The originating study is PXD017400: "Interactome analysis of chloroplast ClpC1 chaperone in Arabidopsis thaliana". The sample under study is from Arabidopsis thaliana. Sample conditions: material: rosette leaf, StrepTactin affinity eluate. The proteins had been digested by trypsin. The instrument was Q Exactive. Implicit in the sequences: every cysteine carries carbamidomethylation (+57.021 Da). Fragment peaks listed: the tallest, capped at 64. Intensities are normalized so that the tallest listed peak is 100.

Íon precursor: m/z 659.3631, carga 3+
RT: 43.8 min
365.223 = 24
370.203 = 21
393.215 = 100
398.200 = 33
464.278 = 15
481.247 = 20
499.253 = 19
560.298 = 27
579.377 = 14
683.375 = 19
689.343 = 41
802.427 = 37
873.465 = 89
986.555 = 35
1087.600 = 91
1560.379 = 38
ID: [-17.0265]-QPIAVPSNVTIALEGQDLK
Reliability: 0.90
Modified residues: cyclisation to pyroglutamate on the N-terminus; Elemental formula: C88H146N22O29; Calculated mass: 1975.0626 Da; Error: +2.5 ppm; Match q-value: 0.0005; Neutral mass: 1975.067 Da
Fragment assignments: 393.215 = b4 | 398.200 = internal-VPSN | 499.253 = internal-PSNVT | 560.298 = y5 | 689.343 = y6 | 802.427 = y7 | 873.465 = y8 | 986.555 = y9 | 1087.600 = y10